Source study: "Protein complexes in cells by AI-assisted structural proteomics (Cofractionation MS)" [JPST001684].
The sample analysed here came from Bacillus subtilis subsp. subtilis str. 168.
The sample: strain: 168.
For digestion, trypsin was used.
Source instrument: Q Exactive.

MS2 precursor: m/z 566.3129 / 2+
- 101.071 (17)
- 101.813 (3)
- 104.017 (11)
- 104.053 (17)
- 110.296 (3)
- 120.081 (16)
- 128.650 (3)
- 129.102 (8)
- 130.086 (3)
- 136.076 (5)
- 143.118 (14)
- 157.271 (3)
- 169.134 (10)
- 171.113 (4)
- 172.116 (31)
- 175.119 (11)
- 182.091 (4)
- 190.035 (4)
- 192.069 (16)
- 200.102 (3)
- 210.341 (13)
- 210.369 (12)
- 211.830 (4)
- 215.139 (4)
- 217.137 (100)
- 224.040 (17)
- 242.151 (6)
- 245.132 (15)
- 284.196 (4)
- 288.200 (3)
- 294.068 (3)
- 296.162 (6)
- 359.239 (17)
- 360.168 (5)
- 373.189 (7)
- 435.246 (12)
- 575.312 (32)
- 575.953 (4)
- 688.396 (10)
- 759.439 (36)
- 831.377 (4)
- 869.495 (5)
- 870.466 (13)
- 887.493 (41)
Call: MIQAITDALR - 99%
Intensity explained: 62%; From protein: Pyruvate dehydrogenase E1 component subunit beta (pdhB, P21882); Organism: Bacillus subtilis; Precursor neutral mass: 1130.611 Da; Peptide ends: one end was not made by the enzyme
Identified fragments: 101.071 Imm-Q, 104.053 Imm-M, 175.119 y1, 200.102 int(QA), 215.139 int(IT), 217.137 a2, 242.151 int(IQ), 245.132 b2, 288.200 y2, 359.239 y3, 373.189 b3, 435.246 y8-H2O²⁺, 575.312 y5, 688.396 y6, 759.439 y7, 870.466 y8-NH3, 887.493 y8